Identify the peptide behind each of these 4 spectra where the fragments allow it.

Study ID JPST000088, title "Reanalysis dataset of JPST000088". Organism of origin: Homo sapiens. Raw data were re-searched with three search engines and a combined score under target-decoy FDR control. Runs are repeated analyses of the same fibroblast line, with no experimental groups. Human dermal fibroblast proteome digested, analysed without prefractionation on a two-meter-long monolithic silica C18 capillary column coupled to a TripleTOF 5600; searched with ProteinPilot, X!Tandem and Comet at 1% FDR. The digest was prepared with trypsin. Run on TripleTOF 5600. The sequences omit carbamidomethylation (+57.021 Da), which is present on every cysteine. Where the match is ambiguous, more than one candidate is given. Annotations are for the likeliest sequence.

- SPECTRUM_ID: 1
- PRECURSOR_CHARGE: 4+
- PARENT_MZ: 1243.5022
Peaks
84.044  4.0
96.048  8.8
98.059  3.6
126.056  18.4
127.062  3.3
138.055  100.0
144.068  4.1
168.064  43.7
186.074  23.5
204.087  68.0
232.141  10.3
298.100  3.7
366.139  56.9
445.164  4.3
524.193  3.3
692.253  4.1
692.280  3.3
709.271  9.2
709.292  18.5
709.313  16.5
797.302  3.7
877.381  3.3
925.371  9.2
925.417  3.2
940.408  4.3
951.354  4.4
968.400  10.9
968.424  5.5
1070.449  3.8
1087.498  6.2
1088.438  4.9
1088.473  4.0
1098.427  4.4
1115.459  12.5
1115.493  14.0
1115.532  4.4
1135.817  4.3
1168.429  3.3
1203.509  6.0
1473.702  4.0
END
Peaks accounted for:
- 232.141: y2 +GR
- 709.292: y6
- 925.371: y8 +TD
- 1088.438: y9 +Y
- 968.400: b10
- 1115.459: b11 +F
- 1098.427: b11-NH3
- 940.408: a10
- 138.055: HexNAc fragment
- 144.068: HexNAc fragment
- 168.064: HexNAc-2H2O
- 186.074: HexNAc-H2O
- 204.087: HexNAc
- 366.139: HexHexNAc
- 1135.817: Y1+++
- 1203.509: Y2+++
- 298.100: CH internal
- 445.164: CHF internal
- 84.044: imm(E-H2O)
Interpretation: GGNSNGALCHFPFLYNNHNYTDCTSEGR with an N-glycan of about 1769 Da, composition not settled [0.90]

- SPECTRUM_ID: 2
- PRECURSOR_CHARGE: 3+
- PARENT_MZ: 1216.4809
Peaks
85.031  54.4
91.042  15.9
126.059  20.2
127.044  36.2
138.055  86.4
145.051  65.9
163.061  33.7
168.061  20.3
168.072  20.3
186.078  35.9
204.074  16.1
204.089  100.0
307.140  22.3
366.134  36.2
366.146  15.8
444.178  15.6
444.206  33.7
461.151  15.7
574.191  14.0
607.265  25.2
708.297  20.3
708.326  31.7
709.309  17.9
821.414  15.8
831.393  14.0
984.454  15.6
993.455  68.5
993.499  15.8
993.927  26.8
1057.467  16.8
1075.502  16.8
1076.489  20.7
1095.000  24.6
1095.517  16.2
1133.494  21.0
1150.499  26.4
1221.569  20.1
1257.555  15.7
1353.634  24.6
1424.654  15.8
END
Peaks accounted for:
- 307.140: y2 +CK
- 444.206: y3 +H
- 607.265: y4 +Y
- 708.326: y5 +T
- 821.414: y6 +I
- 1221.569: y10
- 1075.502: b10
- 1133.494: y9-NH3
- 138.055: HexNAc fragment
- 186.078: HexNAc-H2O
- 204.089: HexNAc
- 366.134: HexHexNAc
- 993.455: Y1++
- 1095.000: Y2++
Interpretation: LMSTEASQN(HexNAc2Hex9)ITYHCK [0.90]
Modified residues: an N-glycan of composition HexNAc2Hex9 on N9; Formula: C144H235N23O81S2; Intensity explained: 48%; Taxon: Homo sapiens; Order not shown by the fragments: L1-E5, A6-N9, C14-K15

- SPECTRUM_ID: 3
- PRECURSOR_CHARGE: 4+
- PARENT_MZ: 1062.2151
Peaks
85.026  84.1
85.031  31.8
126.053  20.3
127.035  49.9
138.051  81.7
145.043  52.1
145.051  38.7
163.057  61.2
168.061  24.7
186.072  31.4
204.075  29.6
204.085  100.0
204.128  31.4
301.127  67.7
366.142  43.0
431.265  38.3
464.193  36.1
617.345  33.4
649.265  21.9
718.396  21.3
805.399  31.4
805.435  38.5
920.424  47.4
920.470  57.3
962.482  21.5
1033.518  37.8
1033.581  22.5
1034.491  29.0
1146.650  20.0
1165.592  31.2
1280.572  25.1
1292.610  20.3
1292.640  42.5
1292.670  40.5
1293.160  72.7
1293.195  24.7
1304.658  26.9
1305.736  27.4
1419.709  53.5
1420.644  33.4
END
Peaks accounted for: nothing assigned
Interpretation: unidentified

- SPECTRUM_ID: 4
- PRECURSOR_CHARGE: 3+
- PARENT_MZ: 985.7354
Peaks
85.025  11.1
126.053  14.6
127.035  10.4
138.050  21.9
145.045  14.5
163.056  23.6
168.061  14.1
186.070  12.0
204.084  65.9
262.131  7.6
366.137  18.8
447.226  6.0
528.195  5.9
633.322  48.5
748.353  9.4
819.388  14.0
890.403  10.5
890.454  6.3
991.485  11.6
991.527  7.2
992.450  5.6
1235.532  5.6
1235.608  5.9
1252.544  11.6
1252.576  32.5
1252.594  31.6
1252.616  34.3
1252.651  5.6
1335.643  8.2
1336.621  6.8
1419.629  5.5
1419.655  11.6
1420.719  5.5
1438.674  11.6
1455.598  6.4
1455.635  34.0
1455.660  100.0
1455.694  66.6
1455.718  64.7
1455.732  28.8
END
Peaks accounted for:
- 447.226: y4
- 633.322: y5 +W
- 819.388: y7 +AD
- 890.403: y8 +A
- 204.084: HexNAc
- 366.137: HexHexNAc
- 528.195: Hex2HexNAc
- 1252.576: Y0
- 1455.660: Y1
Interpretation: NFTAADWGQSR carrying about 1703 Da of N-glycan of unsettled composition [0.90]